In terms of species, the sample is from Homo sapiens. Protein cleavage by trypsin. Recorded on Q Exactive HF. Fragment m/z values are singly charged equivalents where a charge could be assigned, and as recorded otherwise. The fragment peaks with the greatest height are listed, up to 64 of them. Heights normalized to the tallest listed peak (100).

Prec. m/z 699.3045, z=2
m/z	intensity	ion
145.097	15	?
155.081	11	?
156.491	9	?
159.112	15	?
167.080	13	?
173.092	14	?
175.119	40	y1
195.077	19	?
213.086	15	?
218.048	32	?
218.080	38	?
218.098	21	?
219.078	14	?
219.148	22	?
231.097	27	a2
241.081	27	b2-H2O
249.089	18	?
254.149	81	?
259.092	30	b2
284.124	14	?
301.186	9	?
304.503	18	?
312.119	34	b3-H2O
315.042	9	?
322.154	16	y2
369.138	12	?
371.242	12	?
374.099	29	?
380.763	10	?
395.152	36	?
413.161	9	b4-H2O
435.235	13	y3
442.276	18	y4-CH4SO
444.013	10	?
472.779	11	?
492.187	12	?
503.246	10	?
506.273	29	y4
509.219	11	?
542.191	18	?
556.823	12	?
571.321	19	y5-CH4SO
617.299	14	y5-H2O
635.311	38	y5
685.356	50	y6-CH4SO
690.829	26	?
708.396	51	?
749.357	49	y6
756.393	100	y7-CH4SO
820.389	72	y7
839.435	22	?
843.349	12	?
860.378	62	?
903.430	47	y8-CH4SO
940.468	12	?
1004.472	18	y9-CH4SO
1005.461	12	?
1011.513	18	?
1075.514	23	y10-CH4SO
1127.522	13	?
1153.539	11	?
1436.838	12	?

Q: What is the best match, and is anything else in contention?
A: EEATM[Oxidation]ANEALM[Oxidation]R
Probability: 0.99
Other candidates: -

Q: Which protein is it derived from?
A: Merlin (NF2, P35240), residues 365 to 376.

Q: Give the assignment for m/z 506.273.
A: What appears at m/z 506.273 is y4, namely the last 4 residues (ALMR), charge 1+.

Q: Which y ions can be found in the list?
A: y1, y2, y3, y4, y5, y6 and y7.

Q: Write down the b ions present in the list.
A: b2.